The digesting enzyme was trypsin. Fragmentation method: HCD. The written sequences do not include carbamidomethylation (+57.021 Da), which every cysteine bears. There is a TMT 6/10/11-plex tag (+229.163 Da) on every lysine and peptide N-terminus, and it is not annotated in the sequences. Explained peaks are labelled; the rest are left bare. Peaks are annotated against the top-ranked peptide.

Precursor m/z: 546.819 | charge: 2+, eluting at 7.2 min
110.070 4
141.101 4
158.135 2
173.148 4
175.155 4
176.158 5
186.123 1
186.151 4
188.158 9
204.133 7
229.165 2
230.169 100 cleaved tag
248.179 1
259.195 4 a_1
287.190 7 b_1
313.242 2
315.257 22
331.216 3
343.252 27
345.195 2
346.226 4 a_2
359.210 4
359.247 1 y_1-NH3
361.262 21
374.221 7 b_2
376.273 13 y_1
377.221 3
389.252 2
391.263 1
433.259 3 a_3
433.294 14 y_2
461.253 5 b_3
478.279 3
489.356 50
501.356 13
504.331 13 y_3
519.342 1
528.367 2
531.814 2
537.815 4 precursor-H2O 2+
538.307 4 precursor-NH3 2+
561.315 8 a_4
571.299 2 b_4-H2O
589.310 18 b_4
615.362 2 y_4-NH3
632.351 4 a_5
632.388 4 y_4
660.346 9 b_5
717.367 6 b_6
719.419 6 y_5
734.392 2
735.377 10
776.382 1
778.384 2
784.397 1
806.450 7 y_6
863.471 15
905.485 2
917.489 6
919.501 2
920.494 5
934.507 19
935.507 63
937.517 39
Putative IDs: {"GSSQAGK": 0.99}
Molecular formula: C40[13C]8H83N11[15N]2O15; Calculated monoisotopic mass: 1091.6341 Da; Bond coverage: 6 of 6; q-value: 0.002; Neutral mass: 1091.623 Da